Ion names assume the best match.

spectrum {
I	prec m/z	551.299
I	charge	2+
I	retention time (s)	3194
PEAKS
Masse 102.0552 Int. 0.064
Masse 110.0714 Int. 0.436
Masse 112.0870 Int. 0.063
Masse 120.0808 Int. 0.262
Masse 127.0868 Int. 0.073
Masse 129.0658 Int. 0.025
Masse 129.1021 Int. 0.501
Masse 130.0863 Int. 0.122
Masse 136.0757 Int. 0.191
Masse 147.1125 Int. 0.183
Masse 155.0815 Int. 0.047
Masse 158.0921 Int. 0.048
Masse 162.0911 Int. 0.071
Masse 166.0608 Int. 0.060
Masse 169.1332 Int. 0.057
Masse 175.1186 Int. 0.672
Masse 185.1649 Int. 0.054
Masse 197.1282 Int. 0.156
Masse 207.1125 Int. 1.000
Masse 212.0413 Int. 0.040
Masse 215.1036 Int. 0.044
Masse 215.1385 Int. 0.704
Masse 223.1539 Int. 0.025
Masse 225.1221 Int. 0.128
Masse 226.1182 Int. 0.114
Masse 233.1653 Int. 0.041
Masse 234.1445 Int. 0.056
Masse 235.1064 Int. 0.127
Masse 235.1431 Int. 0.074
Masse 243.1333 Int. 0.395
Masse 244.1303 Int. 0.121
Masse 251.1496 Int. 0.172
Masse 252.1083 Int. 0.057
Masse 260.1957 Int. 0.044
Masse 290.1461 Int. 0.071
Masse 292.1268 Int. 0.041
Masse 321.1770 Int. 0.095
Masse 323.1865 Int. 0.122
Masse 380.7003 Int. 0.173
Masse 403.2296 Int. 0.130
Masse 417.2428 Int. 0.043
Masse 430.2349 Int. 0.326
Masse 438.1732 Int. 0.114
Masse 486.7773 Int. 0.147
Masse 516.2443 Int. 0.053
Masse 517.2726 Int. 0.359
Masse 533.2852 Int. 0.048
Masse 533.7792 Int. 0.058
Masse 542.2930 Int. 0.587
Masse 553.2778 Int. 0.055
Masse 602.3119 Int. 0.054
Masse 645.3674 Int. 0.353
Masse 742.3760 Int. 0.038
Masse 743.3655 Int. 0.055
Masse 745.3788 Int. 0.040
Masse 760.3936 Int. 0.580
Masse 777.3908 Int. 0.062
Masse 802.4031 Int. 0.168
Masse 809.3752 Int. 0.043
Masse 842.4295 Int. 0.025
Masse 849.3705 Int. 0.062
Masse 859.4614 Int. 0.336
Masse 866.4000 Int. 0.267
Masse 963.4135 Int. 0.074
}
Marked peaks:
mz,ion
102.0552,a1
112.0870,imm(R-NH3)
158.0921,y1-NH3
175.1186,y1
215.1036,internal VD
215.1385,a2
225.1221,b2-H2O
243.1333,b2
244.1303,internal DK
290.1461,y2
323.1865,y5++
380.7003,y6++
403.2296,y3
430.2349,y7++
486.7773,y8++
517.2726,y4
542.2930,parent-H2O++
645.3674,y5
742.3760,y6-H2O
743.3655,y6-NH3
760.3936,y6
842.4295,y7-NH3
859.4614,y7
Proposed peptide: ELVDKNIDR
Match confidence: high, 99%
Elemental formula: C46H80N14O17
Calculated monoisotopic mass: 1100.5826 Da
Share of listed intensity explained: 51%
Backbone bonds with an ion: 8 of 8
Species: Homo sapiens
Order taken from the database: none

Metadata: The origin of the sample is Homo sapiens. The sample: strain: primary erythroid progenitor (CFU-E) cells; material: whole cell lysate; clinical group: healthy donor; treatment: unstimulated, growth factor deprived; method: label-free LC-MS/MS, Q Exactive. Proteins were subjected to digestion with trypsin. The experiment used HCD for fragmentation.